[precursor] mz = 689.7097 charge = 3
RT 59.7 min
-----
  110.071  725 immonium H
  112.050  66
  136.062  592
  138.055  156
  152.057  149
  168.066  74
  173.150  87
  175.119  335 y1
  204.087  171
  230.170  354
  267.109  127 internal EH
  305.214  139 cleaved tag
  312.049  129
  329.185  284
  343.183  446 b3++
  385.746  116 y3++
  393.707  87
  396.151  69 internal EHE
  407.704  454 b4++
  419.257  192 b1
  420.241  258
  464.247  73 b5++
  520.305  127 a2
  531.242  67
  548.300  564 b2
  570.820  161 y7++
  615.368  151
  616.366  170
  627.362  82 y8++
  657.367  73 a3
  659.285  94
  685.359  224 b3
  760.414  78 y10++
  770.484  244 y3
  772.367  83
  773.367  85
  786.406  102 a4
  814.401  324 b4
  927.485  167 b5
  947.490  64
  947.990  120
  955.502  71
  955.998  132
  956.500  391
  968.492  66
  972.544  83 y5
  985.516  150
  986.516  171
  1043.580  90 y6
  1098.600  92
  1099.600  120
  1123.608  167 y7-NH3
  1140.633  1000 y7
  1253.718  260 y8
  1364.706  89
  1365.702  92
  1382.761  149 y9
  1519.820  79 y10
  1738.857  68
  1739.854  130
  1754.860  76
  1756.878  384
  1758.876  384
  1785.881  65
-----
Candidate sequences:
1. (tmtpro)-NEHELPASDK(tmtpro)YR 99%
Modifications: a TMTpro tag on the N-terminus and a TMTpro tag on K10; Molecular formula: C78[13C]14H145N21[15N]4O28; Source protein: Titin (TTN, Q8WZ42); Residues: 6387-6398; Species: Homo sapiens; Neutral mass: 2066.107 Da

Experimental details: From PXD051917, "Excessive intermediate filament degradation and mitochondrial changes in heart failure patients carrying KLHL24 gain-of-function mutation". Origin (species): Homo sapiens. Proteolytic enzyme: trypsin. Acquired on Orbitrap Exploris 480 with HCD.